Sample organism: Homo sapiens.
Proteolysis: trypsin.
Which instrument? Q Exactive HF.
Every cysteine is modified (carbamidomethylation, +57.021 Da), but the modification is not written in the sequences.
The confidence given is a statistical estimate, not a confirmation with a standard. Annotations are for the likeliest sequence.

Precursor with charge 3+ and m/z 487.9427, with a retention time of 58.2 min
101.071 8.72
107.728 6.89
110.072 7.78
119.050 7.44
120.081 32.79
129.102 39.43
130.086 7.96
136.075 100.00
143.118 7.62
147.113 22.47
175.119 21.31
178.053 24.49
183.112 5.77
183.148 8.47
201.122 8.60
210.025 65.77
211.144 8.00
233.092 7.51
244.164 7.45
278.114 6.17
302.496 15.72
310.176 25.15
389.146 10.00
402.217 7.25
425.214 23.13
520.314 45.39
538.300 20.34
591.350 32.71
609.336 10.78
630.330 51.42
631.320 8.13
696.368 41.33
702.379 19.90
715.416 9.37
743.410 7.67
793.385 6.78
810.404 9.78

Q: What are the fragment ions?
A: 101.071 -> Imm-Q, 129.102 -> y1-H2O, 130.086 -> y1-NH3, 136.075 -> Imm-Y, 147.113 -> y1, 183.148 -> int PL-CO, 211.144 -> int PL, 310.176 -> y2, 389.146 -> int CLD, 402.217 -> b3, 520.314 -> y4, 591.350 -> y5, 630.330 -> b5, 702.379 -> y6-NH3, 715.416 -> a6, 743.410 -> b6

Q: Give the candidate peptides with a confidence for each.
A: KICLDLQAPLYK
Estimated confidence: secure, 99%

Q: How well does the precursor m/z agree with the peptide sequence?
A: m/z calculated: 487.9427. Resulting error: +0.1 ppm.